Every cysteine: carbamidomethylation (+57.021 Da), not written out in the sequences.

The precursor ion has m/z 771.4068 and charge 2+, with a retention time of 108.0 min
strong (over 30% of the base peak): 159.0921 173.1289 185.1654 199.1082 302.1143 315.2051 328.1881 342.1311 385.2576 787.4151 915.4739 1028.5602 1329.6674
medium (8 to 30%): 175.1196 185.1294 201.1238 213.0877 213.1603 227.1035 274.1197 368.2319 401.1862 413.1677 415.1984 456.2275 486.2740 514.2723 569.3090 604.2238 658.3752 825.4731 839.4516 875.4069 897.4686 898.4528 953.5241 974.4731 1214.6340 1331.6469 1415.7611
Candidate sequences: {"IVDWLQECIPLR": "highly likely, 90%"}
Monoisotopic mass: 1540.8072 Da; Error: -5.3 ppm; Intensity explained: 64%; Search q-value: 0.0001; Measured neutral mass: 1540.799 Da; Residues the ladder does not order: I1-V2, C8-I9, P10-L11
Explained peaks: 159.0921 imm W; 175.1196 y1+; 185.1654 a2+; 213.1603 b2+; 274.1197 int DW-CO; 302.1143 int DW; 328.1881 b3+; 368.2319 y3-NH3+; 385.2576 y3+; 401.1862 int VDW; 415.1984 int DWL; 486.2740 a4+; 514.2723 b4+; 658.3752 y5+; 787.4151 y6+; 897.4686 y7-H2O+; 898.4528 y7-NH3+; 915.4739 y7+; 1028.5602 y8+; 1214.6340 y9+; 1329.6674 y10+

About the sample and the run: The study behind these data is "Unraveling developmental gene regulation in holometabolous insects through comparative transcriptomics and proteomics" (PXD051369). The sample under study is from Bombyx mori. Recorded for this sample: material: whole animal; time: pupa, day 3 post-pupation; stage: pupa. The protease used was trypsin. Spectra were acquired by HCD fragmentation; the instrument was Orbitrap Exploris 480.